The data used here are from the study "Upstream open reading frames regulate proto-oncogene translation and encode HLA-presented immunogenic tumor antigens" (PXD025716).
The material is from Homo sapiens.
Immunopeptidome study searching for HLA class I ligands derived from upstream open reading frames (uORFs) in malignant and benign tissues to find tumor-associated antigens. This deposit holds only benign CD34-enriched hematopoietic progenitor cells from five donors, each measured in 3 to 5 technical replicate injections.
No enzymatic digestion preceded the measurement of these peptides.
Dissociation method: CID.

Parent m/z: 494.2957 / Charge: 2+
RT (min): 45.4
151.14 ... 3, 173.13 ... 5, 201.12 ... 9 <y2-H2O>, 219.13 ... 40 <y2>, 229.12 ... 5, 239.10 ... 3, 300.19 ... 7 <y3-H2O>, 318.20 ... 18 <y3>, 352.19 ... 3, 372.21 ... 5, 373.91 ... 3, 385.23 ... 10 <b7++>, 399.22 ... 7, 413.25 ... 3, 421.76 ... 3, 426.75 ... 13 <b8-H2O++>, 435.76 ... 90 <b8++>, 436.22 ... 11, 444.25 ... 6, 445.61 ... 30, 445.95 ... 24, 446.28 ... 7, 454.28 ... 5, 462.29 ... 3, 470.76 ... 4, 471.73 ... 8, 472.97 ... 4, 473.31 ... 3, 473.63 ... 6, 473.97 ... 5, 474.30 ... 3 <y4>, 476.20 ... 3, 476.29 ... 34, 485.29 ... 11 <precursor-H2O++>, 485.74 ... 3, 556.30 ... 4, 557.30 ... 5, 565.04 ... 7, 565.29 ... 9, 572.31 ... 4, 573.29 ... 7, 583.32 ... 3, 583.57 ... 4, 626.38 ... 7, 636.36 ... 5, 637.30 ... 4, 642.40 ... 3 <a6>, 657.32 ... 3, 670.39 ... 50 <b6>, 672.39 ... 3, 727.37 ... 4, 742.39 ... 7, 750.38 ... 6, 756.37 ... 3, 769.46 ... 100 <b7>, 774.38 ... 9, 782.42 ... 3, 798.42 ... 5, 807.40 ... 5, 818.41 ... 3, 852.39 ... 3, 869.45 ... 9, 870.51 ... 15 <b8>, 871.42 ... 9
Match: GLELTRVTV (prob. 0.75); alternatively anything else (prob. 0.25)
Likely interfering peptide: VIDGHIYAV/2 at m/z 493.77, with 352.19 = y3, 774.38 = y7, 798.42 = b7, 869.45 = b8